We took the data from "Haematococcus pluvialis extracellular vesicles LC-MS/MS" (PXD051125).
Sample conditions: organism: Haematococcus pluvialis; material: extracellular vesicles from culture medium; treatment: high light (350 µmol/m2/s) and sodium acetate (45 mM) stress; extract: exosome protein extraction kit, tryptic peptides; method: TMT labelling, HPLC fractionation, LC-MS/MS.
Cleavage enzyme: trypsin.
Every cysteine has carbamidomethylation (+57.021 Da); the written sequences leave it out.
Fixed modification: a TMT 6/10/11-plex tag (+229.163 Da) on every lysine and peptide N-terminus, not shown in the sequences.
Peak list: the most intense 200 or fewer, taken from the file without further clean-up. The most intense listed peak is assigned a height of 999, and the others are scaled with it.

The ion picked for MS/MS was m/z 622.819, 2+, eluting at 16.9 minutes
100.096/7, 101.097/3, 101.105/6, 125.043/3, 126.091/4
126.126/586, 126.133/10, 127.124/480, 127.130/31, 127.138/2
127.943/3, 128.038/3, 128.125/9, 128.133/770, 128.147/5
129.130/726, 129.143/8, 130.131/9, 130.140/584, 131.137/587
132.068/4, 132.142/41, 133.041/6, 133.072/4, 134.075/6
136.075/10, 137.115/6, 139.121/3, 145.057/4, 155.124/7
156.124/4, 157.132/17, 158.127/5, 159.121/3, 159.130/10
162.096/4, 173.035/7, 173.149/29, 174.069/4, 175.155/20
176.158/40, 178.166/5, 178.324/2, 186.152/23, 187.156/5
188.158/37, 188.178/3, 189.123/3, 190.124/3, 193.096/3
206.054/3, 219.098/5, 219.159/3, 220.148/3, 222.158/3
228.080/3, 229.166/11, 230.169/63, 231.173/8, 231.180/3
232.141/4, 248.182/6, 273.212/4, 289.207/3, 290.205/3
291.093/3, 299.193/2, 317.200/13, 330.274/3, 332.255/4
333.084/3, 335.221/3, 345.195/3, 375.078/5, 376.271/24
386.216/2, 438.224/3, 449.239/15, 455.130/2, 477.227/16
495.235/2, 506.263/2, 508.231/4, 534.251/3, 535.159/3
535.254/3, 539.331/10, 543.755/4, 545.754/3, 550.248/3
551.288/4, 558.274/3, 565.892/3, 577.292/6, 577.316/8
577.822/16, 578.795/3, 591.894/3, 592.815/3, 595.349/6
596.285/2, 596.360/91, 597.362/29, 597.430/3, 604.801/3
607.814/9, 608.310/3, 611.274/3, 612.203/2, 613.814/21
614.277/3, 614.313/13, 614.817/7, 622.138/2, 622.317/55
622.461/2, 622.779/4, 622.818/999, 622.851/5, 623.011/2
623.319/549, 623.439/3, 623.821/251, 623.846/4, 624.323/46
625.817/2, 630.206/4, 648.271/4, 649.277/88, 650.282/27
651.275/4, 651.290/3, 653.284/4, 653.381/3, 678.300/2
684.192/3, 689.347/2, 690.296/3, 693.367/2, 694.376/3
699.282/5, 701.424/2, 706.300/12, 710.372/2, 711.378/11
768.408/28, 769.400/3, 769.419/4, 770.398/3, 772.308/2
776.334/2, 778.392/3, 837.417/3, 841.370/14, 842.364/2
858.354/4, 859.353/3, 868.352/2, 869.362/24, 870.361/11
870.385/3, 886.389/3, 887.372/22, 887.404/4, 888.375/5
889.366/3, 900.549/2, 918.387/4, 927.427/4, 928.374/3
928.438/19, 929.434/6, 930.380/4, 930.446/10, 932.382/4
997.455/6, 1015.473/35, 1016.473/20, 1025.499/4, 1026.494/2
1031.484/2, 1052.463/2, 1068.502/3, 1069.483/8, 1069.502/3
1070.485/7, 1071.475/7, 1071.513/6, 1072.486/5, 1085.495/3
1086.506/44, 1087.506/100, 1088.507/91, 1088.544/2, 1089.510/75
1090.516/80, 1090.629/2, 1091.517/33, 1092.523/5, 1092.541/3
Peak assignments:
y1: 376.27
y2: 539.33
y3: 596.36
y4: 711.38
y5: 768.41
y6: 928.44
b1: 317.20
b2: 477.23
b3: 534.25
b4: 649.28
b5: 706.30
b6: 869.36
y4-H2O: 693.37
a1: 289.21
a2: 449.24
a3: 506.26
a5: 678.30
a6: 841.37
precursor-H2O^2: 613.81
precursor^2: 622.82
internal-CGD: 333.08
C(cam) immonium: 133.04
Y immonium: 136.08
intact tag: 230.17
reporter ion: 126.13
reporter ion: 126.13
reporter ion: 127.12
reporter ion: 127.13
reporter ion: 127.14
reporter ion: 128.13
reporter ion: 128.13
reporter ion: 129.13
reporter ion: 129.14
reporter ion: 130.13
reporter ion: 130.14
reporter ion: 131.14
reporter ion isotope: 132.14
intact tag isotope: 231.17
y3 isotope: 597.36
precursor-H2O^2 isotope: 614.31
precursor-H2O^2 2nd isotope: 614.82
precursor^2 isotope: 623.32
precursor^2 2nd isotope: 623.82
precursor^2 3rd isotope: 624.32
b4 isotope: 650.28
b4 2nd isotope: 651.29
b6 isotope: 870.36
y6 isotope: 929.43
Sequence: SCGDGYK - 0.99
Formula: C47[13C]8H87N11[15N]2O17S | Calculated monoisotopic mass: 1243.6273 Da | Matched intensity: 83% | Bond coverage: 6 of 6 | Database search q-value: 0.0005 | Order not shown by the fragments: none